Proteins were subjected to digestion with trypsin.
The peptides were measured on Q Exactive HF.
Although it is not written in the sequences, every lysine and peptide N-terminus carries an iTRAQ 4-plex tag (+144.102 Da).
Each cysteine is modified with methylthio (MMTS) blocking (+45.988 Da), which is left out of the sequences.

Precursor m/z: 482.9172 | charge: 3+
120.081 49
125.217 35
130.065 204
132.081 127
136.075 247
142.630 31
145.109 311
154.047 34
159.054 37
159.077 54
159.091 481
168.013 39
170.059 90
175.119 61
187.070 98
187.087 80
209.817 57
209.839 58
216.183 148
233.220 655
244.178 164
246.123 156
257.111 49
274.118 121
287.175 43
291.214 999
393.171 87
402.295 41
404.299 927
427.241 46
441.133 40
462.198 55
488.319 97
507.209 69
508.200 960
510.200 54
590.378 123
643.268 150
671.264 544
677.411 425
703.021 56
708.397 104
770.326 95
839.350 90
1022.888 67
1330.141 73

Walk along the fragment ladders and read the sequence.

The precursor at m/z 482.9172, charge 3+, has a neutral mass of 1445.730 Da.

Series: y; read from: C-terminus; start: water plus a proton (19.018):
y1 291.214: +272.196 = K(+144.10)
y2 404.299: +113.085 = L/I
y3 590.378: +186.079 = W
y4 677.411: +87.033 = S
Gap between the last y ion and the whole peptide (MH+): 769.33 = unidentified residues

b ladder, read from the N-terminal end, beginning with a proton (1.007):
b1 244.178: +243.171 = V with the terminal +144.10
b2 393.171: +148.993 = C(+45.99)
b3 508.200: +115.029 = a mass that would fit D
b4 671.264: +163.064 = Y
b5 770.326: +99.062 = V

Combined: VC[gap 115.029]YVSWLK. These steps give only the mass of each gap. L = Leu or Ile.

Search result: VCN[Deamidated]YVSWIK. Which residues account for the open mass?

The gap of 115.029 is N[Deamidated], calculated 115.027.
Whole peptide: calculated 1445.729 Da, measured 1445.730.

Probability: 0.99
Ions assigned: immonium Y = 136.075 | tag ion = 145.109 | immonium W = 159.091 | a1 = 216.183 | b1 = 244.178 | int. SW-CO = 246.123 | int. SW = 274.118 | y1 = 291.214 | b2 = 393.171 | y2 = 404.299 | b3 = 508.200 | y3 = 590.378 | a4 = 643.268 | b4 = 671.264 | y4 = 677.411 | b5 = 770.326 | b6-H2O = 839.350